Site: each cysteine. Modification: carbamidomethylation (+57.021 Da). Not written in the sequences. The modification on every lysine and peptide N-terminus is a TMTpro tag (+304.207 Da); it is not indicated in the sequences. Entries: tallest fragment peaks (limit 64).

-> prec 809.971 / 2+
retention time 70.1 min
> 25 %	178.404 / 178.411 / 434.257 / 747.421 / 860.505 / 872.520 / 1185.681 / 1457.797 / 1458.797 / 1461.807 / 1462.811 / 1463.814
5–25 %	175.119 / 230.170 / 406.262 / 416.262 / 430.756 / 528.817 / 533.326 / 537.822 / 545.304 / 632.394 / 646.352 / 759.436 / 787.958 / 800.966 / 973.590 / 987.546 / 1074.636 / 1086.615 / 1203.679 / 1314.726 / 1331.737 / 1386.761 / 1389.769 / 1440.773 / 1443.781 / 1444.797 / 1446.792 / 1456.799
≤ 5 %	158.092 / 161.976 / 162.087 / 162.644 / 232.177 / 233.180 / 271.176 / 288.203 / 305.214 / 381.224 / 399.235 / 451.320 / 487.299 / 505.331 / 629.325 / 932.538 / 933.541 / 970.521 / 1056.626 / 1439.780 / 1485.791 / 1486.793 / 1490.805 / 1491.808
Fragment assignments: 158.092 y(1)-NH3, 175.119 y(1), 271.176 y(2)-NH3, 288.203 y(2), 305.214 tag ion, 399.235 y(3)-NH3, 406.262 a(1), 416.262 y(3), 434.257 b(1), 505.331 a(2), 533.326 b(2), 545.304 y(4), 629.325 y(5)-NH3, 632.394 b(3), 646.352 y(5), 747.421 b(4), 759.436 y(6), 800.966 parent-H2O++, 860.505 b(5), 872.520 y(7), 970.521 y(8)-NH3, 973.590 b(6), 987.546 y(8), 1056.626 b(7)-H2O, 1074.636 b(7), 1086.615 y(9), 1185.681 y(10), 1203.679 b(8), 1331.737 b(9)
Candidates:
* EVVDILTEQLR (prob. 99%)
Mods: only the fixed ones
Formula: C65[13C]7H124N16[15N]2O23
Monoisotopic mass: 1617.9262 Da
Intensity explained: 44%
Bonds covered: 10 of 10
From protein: UL16-binding protein 2 (ULBP2, Q9BZM5)
Location: 96-106
Protein's organism: Homo sapiens
Observed mass: 1617.927 Da
Stretches of unproven order: none

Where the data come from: Sample from Homo sapiens. Peptides were generated by digestion with trypsin. Spectra were recorded on Orbitrap Fusion Lumos using HCD fragmentation.